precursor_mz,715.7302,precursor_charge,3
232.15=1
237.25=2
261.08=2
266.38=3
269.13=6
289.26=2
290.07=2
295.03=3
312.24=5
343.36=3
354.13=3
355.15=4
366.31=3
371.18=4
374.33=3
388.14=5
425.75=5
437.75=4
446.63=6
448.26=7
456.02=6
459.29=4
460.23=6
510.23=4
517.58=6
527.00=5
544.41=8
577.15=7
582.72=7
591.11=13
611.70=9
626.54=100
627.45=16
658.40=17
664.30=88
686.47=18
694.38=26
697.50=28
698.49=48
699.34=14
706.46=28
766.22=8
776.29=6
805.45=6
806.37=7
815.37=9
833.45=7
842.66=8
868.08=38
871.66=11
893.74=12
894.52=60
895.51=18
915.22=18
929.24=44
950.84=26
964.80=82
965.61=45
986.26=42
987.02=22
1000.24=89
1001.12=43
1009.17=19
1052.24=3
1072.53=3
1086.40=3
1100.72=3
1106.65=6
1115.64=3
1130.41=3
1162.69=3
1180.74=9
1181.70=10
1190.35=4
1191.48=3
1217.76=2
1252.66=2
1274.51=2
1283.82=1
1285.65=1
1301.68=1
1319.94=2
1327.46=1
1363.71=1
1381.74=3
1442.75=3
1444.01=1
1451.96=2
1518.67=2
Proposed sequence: [+26.0157]-ERVPSVAEAPQLRPAGTAAAK - leaning
Measured neutral mass: 2144.169 Da
Ions assigned: y3 at 289.26, b2 at 312.24, y12++ at 591.11, y13++ at 626.54, y20+++ at 664.30, y8 at 686.47, b6 at 694.38, y16++ at 776.29, y9 at 842.66, y18++ at 868.08, b17++ at 893.74, b8 at 894.52, b8 isotope at 895.51, b18++ at 929.24, b19++ at 964.80, b20++ at 1000.24, y12 at 1180.74, y15 at 1451.96

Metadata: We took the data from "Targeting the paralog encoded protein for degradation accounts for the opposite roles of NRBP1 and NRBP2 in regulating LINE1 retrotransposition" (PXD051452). The biological material was derived from Homo sapiens. The sample: strain: MCF-7; material: cells; extract: immunoprecipitate, in-gel trypsin digest. The digestion used trypsin. Fragment masses are of low resolution, good to about 0.5 m/z.